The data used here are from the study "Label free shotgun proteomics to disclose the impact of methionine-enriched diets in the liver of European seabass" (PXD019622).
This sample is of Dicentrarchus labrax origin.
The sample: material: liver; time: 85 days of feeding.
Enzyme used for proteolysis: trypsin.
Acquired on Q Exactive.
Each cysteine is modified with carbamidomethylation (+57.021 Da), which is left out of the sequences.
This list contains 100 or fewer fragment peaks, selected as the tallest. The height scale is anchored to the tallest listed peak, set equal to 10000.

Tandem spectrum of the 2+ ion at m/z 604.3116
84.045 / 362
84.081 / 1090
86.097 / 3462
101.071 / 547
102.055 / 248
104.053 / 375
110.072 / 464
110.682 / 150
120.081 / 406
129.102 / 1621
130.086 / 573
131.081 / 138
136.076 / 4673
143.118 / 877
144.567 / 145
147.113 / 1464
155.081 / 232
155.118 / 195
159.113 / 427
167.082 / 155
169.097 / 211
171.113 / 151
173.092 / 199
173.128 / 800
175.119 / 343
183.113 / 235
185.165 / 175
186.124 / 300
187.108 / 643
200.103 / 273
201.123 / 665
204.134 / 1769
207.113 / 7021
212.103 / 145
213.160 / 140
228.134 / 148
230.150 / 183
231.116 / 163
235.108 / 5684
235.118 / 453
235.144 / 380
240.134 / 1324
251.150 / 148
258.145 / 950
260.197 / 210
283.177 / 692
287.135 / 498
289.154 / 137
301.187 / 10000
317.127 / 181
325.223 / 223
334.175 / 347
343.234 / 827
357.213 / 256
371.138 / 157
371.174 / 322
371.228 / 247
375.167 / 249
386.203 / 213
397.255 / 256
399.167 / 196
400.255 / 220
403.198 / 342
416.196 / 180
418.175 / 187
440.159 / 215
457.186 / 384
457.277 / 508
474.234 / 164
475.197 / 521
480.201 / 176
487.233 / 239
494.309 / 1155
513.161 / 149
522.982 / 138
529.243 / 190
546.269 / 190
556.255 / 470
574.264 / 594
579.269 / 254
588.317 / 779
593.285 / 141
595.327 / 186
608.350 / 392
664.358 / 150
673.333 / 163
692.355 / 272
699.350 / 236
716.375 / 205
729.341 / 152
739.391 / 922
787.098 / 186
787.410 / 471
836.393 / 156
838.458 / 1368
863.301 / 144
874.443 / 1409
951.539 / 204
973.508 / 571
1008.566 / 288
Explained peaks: y1 +K 147.113 | y2 +G 204.134 | y3 +P 301.187 | y4 +V 400.255 | y5 +G 457.277 | y6 +M 588.317 | y7 +Q 716.375 | y8 +A 787.410 | y9 +S 874.443 | y10 +V 973.508 | b2 +AY 235.108 | b3 +V 334.175 | y1-H2O 129.102 | y1-NH3 130.086 | y2-H2O 186.124 | y2-NH3 187.108 | y3-H2O 283.177 | y7-NH3 699.350 | b4-H2O 403.198 | b5-H2O 474.234 | a2 207.113 | internal PG 155.081 | internal AQ 200.103 | internal VSA-H2O 240.134 | internal VSA 258.145 | internal SAQ 287.135 | internal QMG 317.127 | internal VSAQ 386.203 | internal QMGV 416.196 | internal SAQM 418.175 | immonium Q-NH3 84.045 | immonium K-NH3 84.081 | immonium Q 101.071 | immonium M 104.053 | immonium Y 136.076
Peptide: AYVSAQMGVPGK (near certain)
Formula: C53H86N14O16S
Explained intensity: 66%
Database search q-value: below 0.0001
From protein: Eukaryotic translation initiation factor 3 subunit F (EIF3F, A0A8C4EMY2)
Neutral mass: 1206.609 Da
Stretches of unproven order: A1-Y2